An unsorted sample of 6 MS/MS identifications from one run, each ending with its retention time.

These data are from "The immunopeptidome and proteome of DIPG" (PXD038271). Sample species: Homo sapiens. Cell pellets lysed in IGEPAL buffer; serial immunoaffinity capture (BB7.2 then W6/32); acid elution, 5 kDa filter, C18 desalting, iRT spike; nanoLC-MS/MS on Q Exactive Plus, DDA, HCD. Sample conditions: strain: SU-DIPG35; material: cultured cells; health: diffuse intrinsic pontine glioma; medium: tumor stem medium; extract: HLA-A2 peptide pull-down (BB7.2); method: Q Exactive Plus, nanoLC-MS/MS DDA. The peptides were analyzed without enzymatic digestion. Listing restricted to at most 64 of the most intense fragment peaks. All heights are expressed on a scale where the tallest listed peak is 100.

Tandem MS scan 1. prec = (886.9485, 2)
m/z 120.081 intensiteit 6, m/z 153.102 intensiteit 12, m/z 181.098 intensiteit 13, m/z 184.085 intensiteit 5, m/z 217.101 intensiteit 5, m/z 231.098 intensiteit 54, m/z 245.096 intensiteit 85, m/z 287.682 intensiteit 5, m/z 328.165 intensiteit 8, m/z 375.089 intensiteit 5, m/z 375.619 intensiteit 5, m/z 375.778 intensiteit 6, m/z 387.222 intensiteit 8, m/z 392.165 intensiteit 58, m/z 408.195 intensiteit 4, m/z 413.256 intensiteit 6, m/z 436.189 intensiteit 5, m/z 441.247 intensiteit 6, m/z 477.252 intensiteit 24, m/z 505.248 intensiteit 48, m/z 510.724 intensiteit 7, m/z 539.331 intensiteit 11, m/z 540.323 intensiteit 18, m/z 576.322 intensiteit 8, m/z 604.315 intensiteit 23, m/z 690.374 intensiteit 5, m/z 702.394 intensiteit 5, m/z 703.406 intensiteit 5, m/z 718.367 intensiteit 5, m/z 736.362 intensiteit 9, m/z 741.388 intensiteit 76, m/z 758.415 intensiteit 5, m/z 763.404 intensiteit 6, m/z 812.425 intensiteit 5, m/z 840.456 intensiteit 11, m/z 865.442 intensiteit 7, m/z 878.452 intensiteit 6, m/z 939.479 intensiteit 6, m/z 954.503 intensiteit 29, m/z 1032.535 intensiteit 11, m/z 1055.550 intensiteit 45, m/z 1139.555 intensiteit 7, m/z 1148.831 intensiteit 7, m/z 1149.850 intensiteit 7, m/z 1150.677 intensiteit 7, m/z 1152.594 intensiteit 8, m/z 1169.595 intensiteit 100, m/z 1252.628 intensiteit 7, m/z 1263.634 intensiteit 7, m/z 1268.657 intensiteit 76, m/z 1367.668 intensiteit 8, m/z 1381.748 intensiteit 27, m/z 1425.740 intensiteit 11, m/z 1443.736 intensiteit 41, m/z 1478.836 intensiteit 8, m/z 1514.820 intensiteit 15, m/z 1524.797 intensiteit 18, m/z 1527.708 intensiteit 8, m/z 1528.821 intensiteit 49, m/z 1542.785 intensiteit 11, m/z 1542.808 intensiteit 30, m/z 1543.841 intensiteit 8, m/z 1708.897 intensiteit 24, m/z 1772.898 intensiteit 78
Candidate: PM(ox)FIVNTNVPRASVPD - 0.99
Peak annotations:
- y_2, 231.098
- y_7, 741.388
- y_8, 840.456
- y_9, 954.503
- y_10, 1055.550
- y_11, 1169.595
- y_12, 1268.657
- y_13, 1381.748
- y_14, 1528.821
- b_2, 245.096
- b_3, 392.165
- b_4, 505.248
- b_5, 604.315
- b_6, 718.367
- b_13, 1443.736
- b_14, 1542.808
- b_2-CH4SO, 181.098
- b_3-CH4SO, 328.165
- b_4-CH4SO, 441.247
- b_13-H2O, 1425.740
- b_14-H2O, 1524.797
- b_14-NH3++, 763.404
- a_2, 217.101
- a_4, 477.252
- a_5, 576.322
- a_14, 1514.820
- precursor-NH3++, 878.452
- precursor, 1772.898
- internal-M(ox)FI, 408.195
- immonium F, 120.081
RT: 54.9 min

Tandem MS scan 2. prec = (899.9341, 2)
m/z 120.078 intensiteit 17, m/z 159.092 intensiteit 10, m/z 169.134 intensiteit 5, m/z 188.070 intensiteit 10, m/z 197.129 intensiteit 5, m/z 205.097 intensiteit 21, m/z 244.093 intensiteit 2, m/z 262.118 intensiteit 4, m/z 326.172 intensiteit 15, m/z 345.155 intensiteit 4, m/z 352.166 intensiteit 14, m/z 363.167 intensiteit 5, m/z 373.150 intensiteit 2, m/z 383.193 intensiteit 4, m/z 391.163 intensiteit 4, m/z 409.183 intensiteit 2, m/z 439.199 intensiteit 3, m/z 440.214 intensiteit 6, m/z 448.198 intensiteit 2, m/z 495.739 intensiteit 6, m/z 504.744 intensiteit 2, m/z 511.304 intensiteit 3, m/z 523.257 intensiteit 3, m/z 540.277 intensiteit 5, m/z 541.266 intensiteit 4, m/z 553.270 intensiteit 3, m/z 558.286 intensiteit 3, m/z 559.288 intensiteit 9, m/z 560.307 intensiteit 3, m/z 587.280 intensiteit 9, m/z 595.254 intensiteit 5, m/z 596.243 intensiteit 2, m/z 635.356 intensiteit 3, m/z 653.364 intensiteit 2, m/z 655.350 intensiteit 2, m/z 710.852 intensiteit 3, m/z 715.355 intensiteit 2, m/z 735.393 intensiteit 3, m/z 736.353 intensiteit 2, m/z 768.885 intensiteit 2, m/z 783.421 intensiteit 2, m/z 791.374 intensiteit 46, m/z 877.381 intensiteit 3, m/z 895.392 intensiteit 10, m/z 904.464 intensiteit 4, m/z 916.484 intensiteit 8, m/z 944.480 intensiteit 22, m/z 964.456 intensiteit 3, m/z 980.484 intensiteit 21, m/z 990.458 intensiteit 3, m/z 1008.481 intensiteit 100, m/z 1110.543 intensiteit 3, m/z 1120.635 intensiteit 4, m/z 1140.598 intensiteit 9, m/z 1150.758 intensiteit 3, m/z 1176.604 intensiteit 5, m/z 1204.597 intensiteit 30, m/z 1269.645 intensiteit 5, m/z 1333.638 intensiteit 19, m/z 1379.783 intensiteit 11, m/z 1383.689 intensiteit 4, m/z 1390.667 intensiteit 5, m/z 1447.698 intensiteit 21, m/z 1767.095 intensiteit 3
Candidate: RSGM(ox)TTGSTLPVEGGFW - 0.99
Peak annotations:
- y_1, 205.097
- y_2, 352.166
- y_3, 409.183
- y_5, 595.254
- y_7, 791.374
- y_8, 904.464
- b_4, 448.198
- b_9, 895.392
- b_10, 1008.481
- b_10++, 504.744
- b_11++, 553.270
- b_12, 1204.597
- b_13, 1333.638
- b_14, 1390.667
- b_15, 1447.698
- b_9-H2O, 877.381
- b_9-H2O++, 439.199
- b_10-CH4SO, 944.480
- b_10-H2O, 990.458
- b_10-H2O++, 495.739
- b_12-CH4SO, 1140.598
- b_13-CH4SO, 1269.645
- b_15-CH4SO, 1383.689
- a_10, 980.484
- a_12, 1176.604
- internal-PV-CO, 169.134
- internal-PV, 197.129
- internal-EGG, 244.093
- internal-GGF, 262.118
- internal-PVE, 326.172
- internal-PVEG, 383.193
- internal-EGGF, 391.163
- internal-PVEGG, 440.214
- internal-PVEGGF, 587.280
- immonium F, 120.078
- immonium W, 159.092
RT: 62.9 min

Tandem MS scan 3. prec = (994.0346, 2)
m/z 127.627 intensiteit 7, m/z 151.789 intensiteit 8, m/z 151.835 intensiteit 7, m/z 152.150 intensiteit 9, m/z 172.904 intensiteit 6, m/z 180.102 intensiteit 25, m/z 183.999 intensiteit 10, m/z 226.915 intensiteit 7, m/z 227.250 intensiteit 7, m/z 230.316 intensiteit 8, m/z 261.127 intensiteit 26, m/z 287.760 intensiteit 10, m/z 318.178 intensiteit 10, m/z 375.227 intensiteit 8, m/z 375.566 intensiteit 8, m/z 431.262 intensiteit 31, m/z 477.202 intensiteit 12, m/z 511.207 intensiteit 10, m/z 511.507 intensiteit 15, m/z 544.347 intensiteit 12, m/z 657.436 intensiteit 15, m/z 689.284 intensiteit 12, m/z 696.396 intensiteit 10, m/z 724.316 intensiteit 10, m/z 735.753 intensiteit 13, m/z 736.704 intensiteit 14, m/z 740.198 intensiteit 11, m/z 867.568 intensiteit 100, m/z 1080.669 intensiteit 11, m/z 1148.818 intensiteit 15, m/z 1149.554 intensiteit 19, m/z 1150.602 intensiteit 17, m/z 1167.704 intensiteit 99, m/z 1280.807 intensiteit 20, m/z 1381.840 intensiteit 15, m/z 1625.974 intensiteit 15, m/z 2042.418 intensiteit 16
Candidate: LM(ox)TDETISNVPILILGNK - 0.99
Peak annotations:
- y_3, 318.178
- y_4, 431.262
- y_5, 544.347
- y_6, 657.436
- y_8, 867.568
- y_10, 1080.669
- y_11, 1167.704
- y_12, 1280.807
- y_13, 1381.840
- b_2, 261.127
- b_4, 477.202
- b_6-H2O, 689.284
RT: 72.9 min

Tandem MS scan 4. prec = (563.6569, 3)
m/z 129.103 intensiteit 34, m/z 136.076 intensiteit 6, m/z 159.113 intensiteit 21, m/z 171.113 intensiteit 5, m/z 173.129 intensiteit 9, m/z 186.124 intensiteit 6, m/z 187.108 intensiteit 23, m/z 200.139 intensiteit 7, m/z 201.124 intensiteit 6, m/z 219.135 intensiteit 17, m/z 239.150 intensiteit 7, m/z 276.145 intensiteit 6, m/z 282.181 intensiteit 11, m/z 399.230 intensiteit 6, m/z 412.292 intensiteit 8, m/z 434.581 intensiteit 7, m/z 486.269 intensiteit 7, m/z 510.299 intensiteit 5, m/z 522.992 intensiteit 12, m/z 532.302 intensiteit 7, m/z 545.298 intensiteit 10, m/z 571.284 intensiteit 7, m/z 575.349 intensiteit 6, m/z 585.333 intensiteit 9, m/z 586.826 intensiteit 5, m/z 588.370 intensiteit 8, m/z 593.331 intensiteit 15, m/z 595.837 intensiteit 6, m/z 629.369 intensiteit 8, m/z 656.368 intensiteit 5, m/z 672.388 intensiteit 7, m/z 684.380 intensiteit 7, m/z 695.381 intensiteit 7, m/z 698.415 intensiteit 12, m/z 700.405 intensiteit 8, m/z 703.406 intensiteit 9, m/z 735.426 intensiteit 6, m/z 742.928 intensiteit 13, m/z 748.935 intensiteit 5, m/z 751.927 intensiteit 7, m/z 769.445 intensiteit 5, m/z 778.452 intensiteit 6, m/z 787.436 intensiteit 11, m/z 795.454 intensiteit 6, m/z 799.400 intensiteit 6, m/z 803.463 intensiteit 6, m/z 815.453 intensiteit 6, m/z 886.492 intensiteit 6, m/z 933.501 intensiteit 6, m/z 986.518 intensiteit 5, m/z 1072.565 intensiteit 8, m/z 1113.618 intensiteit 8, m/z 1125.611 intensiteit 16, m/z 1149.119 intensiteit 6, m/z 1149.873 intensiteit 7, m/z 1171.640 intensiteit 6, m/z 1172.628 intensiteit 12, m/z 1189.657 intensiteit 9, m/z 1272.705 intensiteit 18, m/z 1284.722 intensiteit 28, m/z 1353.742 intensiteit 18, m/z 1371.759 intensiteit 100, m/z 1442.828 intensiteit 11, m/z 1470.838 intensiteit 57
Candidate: VSLGGKATTASQAKAVLS - 0.99
Peak annotations:
- y_2, 219.135
- y_6, 588.370
- y_8, 803.463
- y_15++, 695.381
- y_16++, 751.927
- y_17++, 795.454
- b_2, 187.108
- b_9, 815.453
- b_10, 886.492
- b_13, 1172.628
- b_13++, 586.826
- b_15, 1371.759
- b_16, 1470.838
- y_2-H2O, 201.124
- y_7-H2O, 698.415
- y_13-H2O++, 629.369
- y_16-H2O++, 742.928
- b_3-H2O, 282.181
- b_9-H2O++, 399.230
- b_15-H2O, 1353.742
- a_2, 159.113
- a_16, 1442.828
- internal-LG, 171.113
- internal-GK, 186.124
- internal-KA, 200.139
- internal-KAVL, 412.292
RT: 37.1 min

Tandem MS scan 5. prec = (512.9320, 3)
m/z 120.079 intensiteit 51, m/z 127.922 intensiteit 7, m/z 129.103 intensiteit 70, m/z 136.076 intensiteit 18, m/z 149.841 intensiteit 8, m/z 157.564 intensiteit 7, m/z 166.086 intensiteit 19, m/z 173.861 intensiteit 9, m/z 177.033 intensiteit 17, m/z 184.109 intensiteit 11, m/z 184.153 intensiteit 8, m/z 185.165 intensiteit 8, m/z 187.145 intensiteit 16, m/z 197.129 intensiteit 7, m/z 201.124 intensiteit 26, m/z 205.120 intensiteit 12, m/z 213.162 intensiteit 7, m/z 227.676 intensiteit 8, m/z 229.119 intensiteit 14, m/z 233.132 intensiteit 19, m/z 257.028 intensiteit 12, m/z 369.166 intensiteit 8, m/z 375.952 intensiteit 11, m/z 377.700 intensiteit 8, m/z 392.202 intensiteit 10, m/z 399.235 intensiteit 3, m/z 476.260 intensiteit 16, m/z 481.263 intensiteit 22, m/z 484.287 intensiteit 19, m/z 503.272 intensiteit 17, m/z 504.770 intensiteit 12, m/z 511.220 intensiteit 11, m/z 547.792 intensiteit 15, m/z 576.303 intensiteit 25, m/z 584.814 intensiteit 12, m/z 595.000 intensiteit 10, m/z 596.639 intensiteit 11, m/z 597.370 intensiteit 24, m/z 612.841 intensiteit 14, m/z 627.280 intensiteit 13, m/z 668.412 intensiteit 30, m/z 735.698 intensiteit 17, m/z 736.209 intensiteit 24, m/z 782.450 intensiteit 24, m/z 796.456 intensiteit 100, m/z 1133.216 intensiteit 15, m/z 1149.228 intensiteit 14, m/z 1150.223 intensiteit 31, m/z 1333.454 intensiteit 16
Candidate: IVRDIANQEKGM(ox)F - 0.99
Peak annotations:
- y_1, 166.086
- y_5, 627.280
- b_2, 213.162
- b_4, 484.287
- b_5, 597.370
- b_6, 668.412
- b_7, 782.450
- b_11++, 612.841
- y_6-H2O++, 369.166
- a_2, 185.165
- immonium F, 120.079
RT: 36.4 min

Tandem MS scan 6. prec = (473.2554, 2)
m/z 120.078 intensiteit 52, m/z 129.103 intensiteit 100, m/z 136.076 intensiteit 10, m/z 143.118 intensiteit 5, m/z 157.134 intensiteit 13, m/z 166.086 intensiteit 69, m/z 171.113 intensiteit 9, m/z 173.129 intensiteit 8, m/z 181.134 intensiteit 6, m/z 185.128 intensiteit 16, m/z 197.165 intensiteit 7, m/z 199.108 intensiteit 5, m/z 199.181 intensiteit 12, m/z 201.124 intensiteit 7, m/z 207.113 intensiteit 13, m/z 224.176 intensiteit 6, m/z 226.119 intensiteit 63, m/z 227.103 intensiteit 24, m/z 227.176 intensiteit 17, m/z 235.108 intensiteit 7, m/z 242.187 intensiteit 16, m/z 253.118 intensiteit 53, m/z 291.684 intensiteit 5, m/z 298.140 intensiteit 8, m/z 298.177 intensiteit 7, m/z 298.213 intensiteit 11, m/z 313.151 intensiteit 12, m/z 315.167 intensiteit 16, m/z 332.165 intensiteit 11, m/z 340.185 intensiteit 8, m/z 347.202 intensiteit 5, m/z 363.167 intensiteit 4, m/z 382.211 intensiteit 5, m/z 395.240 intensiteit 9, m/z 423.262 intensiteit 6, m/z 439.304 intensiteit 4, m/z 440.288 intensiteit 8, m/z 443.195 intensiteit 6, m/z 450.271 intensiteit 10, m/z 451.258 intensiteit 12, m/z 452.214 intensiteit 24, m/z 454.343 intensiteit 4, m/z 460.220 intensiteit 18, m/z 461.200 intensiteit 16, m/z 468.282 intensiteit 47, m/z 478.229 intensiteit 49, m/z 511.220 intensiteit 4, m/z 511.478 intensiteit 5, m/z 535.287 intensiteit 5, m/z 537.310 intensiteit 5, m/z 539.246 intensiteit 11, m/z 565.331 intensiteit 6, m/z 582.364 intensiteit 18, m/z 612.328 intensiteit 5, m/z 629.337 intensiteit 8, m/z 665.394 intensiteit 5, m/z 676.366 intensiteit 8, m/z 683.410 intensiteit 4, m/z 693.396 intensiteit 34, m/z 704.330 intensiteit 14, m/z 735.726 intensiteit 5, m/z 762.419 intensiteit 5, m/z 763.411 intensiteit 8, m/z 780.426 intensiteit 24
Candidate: KLPEPQSF - 0.99
Peak annotations:
- y_1, 166.086
- y_2, 253.118
- y_4, 478.229
- y_6, 704.330
- b_2, 242.187
- b_4, 468.282
- b_5, 565.331
- b_6, 693.396
- b_6++, 347.202
- b_7, 780.426
- y_2-H2O, 235.108
- y_3-H2O, 363.167
- y_4-H2O, 460.220
- y_4-NH3, 461.200
- b_2-H2O, 224.176
- b_4-H2O, 450.271
- b_4-NH3, 451.258
- b_6-NH3, 676.366
- b_7-H2O, 762.419
- a_4, 440.288
- internal-PE-CO, 199.108
- internal-PQ, 226.119
- internal-PE, 227.103
- internal-PQS, 313.151
- internal-LPE, 340.185
- internal-PEPQ, 452.214
- internal-PEPQS, 539.246
RT: 42.6 min